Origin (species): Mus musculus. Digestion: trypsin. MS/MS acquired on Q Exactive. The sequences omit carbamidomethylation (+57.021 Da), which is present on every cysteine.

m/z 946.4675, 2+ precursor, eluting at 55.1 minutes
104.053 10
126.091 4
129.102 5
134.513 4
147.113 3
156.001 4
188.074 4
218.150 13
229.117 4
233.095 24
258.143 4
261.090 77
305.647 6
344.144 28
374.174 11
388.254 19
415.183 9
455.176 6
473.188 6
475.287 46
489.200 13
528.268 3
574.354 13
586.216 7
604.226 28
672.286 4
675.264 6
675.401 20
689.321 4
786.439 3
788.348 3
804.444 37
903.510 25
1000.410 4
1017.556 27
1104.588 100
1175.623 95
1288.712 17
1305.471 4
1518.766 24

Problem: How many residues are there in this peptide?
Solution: 17 residues long.

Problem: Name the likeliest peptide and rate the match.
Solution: {"MEIDDLASNVETVSK(ac)AK": "99%"}

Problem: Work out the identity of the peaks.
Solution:
m/z 104.053: immonium M
m/z 126.091: immonium K(ac)-NH3
m/z 129.102: y1-H2O
m/z 147.113: y1
m/z 218.150: y2
m/z 229.117: internal ID
m/z 233.095: a2
m/z 258.143: internal SK(ac)
m/z 261.090: b2
m/z 344.144: internal IDD
m/z 374.174: b3
m/z 388.254: y3
m/z 415.183: internal DDLA
m/z 473.188: internal EIDD
m/z 475.287: y4
m/z 489.200: b4
m/z 574.354: y5
m/z 586.216: b5-H2O
m/z 604.226: b5
m/z 675.401: y6
m/z 786.439: y7-H2O
m/z 788.348: b7
m/z 804.444: y7
m/z 903.510: y8
m/z 1017.556: y9
m/z 1104.588: y10
m/z 1175.623: y11
m/z 1288.712: y12
m/z 1518.766: y14